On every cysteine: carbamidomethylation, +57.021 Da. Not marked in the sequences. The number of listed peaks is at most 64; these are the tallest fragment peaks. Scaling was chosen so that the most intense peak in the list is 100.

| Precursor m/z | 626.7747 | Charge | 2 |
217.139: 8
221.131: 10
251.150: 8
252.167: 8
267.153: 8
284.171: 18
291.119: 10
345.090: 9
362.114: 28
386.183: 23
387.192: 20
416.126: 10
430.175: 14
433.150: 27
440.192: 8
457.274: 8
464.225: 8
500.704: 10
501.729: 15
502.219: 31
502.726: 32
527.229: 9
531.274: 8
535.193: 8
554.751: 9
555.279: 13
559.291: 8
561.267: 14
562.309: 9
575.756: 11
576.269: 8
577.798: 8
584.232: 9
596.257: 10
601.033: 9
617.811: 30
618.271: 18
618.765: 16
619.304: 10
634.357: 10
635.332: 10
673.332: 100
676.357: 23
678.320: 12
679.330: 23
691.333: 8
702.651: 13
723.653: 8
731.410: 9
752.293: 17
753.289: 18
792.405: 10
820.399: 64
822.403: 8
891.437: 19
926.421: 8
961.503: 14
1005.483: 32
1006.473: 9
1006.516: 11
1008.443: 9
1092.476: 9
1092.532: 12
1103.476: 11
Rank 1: CSNAFPEYHK
Match confidence: 0.99
PTMs: only the fixed ones
Calculated monoisotopic mass: 1251.5343 Da
Error: +0.5 ppm
Intensity explained: 36%
Cleavages seen: 6 of 9
Precursor neutral mass: 1251.535 Da
Termini: one end was not made by the enzyme
Order not fixed by the main ion series: C1-S2, E7-Y8, H9-K10
Assignments: 673.332 = y5; 820.399 = y6; 1005.483 = y8; 362.114 = b3; 433.150 = b4; 891.437 = y7; 618.271 = p-NH3 2+; 284.171 = y2; 430.175 = int. EYH; 416.126 = b4-NH3; 345.090 = b3-NH3; 527.229 = int. PEYH; 576.269 = y4

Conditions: Organism: Adineta vaga. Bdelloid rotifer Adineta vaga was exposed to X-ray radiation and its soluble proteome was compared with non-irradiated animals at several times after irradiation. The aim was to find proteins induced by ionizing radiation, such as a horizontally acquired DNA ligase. Conditions of this sample: material: whole animal soluble protein extract. The peptides result from digestion with trypsin. Mass spectrometer: timsTOF Pro.